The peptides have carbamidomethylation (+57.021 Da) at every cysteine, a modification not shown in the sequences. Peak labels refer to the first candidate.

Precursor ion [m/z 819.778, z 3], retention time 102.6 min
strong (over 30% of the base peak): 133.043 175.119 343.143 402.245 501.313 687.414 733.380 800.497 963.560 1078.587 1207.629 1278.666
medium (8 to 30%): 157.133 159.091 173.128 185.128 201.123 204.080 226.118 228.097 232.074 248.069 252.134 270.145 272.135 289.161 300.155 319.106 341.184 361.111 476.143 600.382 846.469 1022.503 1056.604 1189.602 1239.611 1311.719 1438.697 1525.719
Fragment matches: 175.119 = y1 +R, 733.380 = y7, 846.469 = y8 +L, 1056.604 = y10 +PI, 1311.719 = y13 +PTG, 185.128 = b2 +AI, 157.133 = a2
Candidates, best first: {"AIVFETVEAGEPTGPILGTEALSR": 0.90}
Elemental formula: C109H177N27O37 | Protein: Microtubule associated protein 1A (MAP1A, A0ABI7Z5R3) | Species: Felis catus
Likely co-fragmented peptide: LSCAEDYLSVVLNR [z=2] - 201.123 = b2, 289.161 = y2, 402.245 = y3, 501.313 = y4, 600.382 = y5, 687.414 = y6, 800.497 = y7, 963.560 = y8, 1078.587 = y9, 1207.629 = y10, 1278.666 = y11, 1438.697 = y12, 1525.719 = y13

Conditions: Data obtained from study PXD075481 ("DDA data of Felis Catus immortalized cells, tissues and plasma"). Biological source: Felis catus. Recorded for this sample: material: brain tissue; health: healthy. Digestion protease: trypsin. How were the spectra acquired? On Q Exactive HF, using HCD.